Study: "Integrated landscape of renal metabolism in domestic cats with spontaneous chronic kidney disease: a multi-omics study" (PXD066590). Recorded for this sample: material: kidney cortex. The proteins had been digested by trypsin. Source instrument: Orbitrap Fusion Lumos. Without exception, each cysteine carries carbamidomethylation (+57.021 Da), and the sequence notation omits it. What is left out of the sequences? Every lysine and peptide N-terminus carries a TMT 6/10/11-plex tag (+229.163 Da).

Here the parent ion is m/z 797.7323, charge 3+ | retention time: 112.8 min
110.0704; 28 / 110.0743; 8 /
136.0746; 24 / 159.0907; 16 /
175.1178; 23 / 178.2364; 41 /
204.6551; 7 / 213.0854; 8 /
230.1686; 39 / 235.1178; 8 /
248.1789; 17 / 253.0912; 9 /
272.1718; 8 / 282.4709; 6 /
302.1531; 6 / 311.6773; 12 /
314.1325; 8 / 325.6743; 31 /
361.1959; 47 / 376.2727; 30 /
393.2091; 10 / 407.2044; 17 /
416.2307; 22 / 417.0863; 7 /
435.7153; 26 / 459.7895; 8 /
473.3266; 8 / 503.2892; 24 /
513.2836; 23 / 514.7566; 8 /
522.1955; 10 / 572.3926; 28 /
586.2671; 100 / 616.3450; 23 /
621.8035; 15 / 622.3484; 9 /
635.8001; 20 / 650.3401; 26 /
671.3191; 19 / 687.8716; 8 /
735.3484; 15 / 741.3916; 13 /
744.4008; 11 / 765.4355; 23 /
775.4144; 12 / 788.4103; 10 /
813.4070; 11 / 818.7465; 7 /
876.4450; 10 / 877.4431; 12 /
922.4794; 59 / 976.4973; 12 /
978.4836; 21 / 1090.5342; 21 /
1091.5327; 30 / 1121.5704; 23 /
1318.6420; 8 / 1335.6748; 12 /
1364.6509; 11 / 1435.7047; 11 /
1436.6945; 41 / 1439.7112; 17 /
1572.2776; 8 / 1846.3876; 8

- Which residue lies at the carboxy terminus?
  Arginine, R.

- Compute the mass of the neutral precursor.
  The neutral mass is 2390.175 Da, from (m/z − 1.00728) × 3.

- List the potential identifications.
  #1 DAPHYGWDVAQPVLHDWR, 0.99

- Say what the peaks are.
  110.0704,H immonium
136.0746,Y immonium
159.0907,W immonium
175.1178,y(1)
230.1686,cleaved tag
235.1178,int PH
253.0912,int HD
325.6743,b(4)++
361.1959,y(2)
407.2044,b(5)++
416.2307,b(2)
435.7153,b(6)++
513.2836,b(3)
522.1955,int YGWD
586.2671,b(8)++
622.3484,a(4)
635.8001,b(9)++
650.3401,b(4)
671.3191,b(10)++
735.3484,b(11)++
813.4070,b(5)
922.4794,y(7)
1121.5704,y(9)
1318.6420,y(11)-NH3
1335.6748,y(11)

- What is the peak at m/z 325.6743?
  Peak m/z 325.6743 -> b(4)++: the first 4 residues (DAPH), charge 2+.

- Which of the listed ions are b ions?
  b2, b3, b4, b5, b6, b8, b9, b10 and b11.

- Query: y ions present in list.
  y1, y2, y7, y9 and y11.

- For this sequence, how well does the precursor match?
  The computed m/z is 797.7326; the error is therefore -0.3 ppm.